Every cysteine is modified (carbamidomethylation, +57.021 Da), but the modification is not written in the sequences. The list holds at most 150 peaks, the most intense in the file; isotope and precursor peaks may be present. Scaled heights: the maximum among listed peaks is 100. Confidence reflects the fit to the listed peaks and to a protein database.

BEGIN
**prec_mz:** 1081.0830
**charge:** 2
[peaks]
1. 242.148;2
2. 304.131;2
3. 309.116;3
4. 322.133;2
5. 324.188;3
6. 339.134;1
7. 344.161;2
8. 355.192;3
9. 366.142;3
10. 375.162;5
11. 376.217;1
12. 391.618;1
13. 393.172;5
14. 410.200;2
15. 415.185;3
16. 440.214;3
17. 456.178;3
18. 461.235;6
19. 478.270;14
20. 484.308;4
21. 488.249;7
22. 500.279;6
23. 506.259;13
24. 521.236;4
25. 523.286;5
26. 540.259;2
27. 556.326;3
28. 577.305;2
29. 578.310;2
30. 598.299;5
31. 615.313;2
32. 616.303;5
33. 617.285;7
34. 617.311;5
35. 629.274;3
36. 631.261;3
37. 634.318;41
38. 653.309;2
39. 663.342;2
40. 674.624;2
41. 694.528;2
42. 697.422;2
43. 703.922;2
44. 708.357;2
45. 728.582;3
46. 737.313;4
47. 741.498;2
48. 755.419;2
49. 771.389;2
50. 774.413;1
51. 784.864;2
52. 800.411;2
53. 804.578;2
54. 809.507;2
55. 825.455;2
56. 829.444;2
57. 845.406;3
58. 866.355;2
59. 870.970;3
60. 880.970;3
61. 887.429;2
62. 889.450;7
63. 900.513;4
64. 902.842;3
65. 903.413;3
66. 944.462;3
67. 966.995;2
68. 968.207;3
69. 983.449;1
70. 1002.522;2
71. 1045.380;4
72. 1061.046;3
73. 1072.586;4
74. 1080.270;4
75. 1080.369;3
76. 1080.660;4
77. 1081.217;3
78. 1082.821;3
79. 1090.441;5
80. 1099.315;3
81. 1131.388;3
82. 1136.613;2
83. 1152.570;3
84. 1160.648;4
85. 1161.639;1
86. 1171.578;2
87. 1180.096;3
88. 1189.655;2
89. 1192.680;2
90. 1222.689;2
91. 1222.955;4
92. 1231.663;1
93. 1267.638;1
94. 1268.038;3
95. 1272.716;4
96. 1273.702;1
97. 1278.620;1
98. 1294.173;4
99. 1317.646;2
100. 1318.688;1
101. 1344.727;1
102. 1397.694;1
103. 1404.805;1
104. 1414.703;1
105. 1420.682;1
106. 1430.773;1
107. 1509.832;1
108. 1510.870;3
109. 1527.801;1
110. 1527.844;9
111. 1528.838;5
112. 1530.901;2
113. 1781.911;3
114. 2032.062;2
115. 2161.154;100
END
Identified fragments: 577.31 [y5]; 1272.72 [y11]; 1430.77 [y13 +GT]; 1527.84 [y14 +P]; 322.13 [b3 +FSS]; 393.17 [b4 +A]; 506.26 [b5 +L]; 634.32 [b6 +Q]; 889.45 [b9 +PGT]; 1002.52 [b10 +L]; 1509.83 [y14-H2O]; 755.42 [y14-H2O++]; 304.13 [b3-H2O]; 375.16 [b4-H2O]; 488.25 [b5-H2O]; 616.30 [b6-H2O]; 617.29 [b6-NH3]; 2161.15 [p]; 1528.84 [y14 M+1]
ID: FSSALQPGTLLDLLQIEGMK (prob. 90%)
Modifications: none
Formula: C97H161N23O30S
Calculated mass: 2160.1500 Da
Error: +0.6 ppm
Matched intensity: 46%
Cleavages seen: 8 of 19
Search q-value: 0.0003
Protein's organism: Mus musculus
Measured neutral mass: 2160.151 Da

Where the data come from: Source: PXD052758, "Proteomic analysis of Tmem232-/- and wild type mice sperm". Sample source (organism): Mus musculus. Experimental condition: material: sperm from caudal epididymis; time: 8 weeks old; multiplexed genotypes: Tmem232 knockout and wild type. The proteins were cleaved with trypsin. Spectra were acquired on timsTOF Pro. Fragments with a clear isotope pattern were recalculated as singly charged ions.